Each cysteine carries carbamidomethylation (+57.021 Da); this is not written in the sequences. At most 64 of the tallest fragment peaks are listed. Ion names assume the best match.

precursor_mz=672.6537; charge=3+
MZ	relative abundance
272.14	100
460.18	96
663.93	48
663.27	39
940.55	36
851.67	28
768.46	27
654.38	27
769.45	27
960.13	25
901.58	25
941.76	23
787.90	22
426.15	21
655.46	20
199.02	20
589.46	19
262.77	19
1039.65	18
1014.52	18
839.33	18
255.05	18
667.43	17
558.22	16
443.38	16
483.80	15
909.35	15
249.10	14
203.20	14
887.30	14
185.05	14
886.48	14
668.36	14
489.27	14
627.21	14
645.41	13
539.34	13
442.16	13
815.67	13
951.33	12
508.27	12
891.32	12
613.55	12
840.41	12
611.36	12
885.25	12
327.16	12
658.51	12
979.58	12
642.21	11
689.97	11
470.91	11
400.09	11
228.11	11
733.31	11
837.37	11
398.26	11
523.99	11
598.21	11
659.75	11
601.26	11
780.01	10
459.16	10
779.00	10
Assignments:
y4^2: 262.77
y5: 611.36
y7: 839.33
y8: 940.55
y8^2: 470.91
y9: 1039.65
y14^2: 787.90
y17^2: 909.35
y18^2: 960.13
b2: 199.02
b5: 442.16
b10^2: 489.27
b12^2: 589.46
b7-H2O: 598.21
y7 M+1: 840.41
What it could be:
#1 PTDGASSSNCVTDISHLVR | 99%
PTMs: only the fixed ones
Elemental formula: C81H134N26O32S
Monoisotopic mass: 2014.9378 Da
Precursor mass error: +0.7 ppm
Matched intensity: 22%
Source protein: Nuclear autoantigenic sperm protein (Nasp, Q99MD9)
Protein positions: 685-703
Precursor neutral mass: 2014.939 Da
Stretches of unproven order: D3-A5, S6-C10, D13-I14, H16-R19

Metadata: organism=Mus musculus. Sample conditions: material: oncogene-expressing (E1A, HRas G12V) mouse embryonic fibroblasts; genotype: Rnf144b knockdown (shRNA); medium: DMEM with 10% FBS. Cleaved with trypsin. Note that the data were acquired on Orbitrap Eclipse with HCD fragmentation. MS2 resolution: low (0.5 m/z tolerance).